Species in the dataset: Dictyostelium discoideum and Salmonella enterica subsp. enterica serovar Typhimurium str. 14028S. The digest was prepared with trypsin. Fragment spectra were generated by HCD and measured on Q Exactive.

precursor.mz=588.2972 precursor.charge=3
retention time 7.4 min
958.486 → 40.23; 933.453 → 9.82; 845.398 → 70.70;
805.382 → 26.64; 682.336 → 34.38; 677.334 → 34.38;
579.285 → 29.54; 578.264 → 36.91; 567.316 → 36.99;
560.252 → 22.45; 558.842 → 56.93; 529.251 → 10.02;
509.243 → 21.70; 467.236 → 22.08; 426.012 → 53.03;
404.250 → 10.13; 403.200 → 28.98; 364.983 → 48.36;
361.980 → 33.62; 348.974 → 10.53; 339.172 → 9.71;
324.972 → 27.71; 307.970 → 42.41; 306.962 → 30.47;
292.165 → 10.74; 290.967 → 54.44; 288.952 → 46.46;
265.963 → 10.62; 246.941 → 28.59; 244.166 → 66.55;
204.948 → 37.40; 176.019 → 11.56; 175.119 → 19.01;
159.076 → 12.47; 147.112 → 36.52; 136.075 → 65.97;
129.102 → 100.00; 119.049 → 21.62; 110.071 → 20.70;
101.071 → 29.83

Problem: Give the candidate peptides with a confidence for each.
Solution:
1. APHNSAVQIYDYKEK	99%

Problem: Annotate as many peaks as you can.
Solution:
y1-H2O	129.102
y6	845.398
immonium Y	136.075
y7	958.486
y4	567.316
b6	578.264
y1	147.112
b7	677.334
y5	682.336
immonium Q	101.071
b8²⁺	403.200
b8	805.382
b6-H2O	560.252
immonium H	110.071
y3	404.250
b7²⁺	339.172

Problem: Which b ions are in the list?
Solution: b6, b7 and b8.

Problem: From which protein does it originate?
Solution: Major vault protein alpha (mvpA, P34118, Dictyostelium discoideum), residues 447 to 461.

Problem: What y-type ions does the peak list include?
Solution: y1, y3, y4, y5, y6 and y7.

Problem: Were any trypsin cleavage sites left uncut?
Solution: No cut occurred after K13, so the count is 1.